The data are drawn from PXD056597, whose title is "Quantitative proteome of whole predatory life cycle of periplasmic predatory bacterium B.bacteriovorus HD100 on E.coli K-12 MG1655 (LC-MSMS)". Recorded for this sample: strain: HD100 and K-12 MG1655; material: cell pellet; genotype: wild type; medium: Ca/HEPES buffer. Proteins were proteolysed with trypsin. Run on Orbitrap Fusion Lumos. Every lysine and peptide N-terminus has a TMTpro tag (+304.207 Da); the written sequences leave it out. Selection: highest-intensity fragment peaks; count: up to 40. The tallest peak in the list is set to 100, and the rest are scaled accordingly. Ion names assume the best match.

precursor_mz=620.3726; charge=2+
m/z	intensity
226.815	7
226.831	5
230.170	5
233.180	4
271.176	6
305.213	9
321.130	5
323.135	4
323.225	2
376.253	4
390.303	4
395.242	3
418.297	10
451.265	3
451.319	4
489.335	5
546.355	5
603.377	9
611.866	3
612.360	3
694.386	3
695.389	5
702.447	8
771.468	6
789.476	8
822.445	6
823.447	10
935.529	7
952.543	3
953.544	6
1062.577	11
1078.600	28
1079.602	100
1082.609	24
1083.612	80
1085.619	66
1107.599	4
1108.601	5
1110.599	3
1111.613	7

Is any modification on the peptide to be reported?
None to report.

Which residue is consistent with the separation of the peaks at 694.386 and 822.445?
Difference 128.059, in line with glutamine (Q) (residue mass 128.059).

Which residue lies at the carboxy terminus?
R, arginine.

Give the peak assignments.
451.265 y3 +YLR; 694.386 y6 +GVS; 822.445 y7 +Q; 418.297 b1 +L; 546.355 b2 +Q; 603.377 b3 +G; 702.447 b4 +V; 789.476 b5 +S; 952.543 b6 +Y; 271.176 y2-NH3; 771.468 b5-H2O; 390.303 a1; 305.213 cleaved tag

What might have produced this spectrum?
LQGVSYLR, confident

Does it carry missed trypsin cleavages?
There are none.

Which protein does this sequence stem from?
histidine kinase (Bd3750, Q6MH15), residues 93 to 100.

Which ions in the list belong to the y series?
y3, y6 and y7.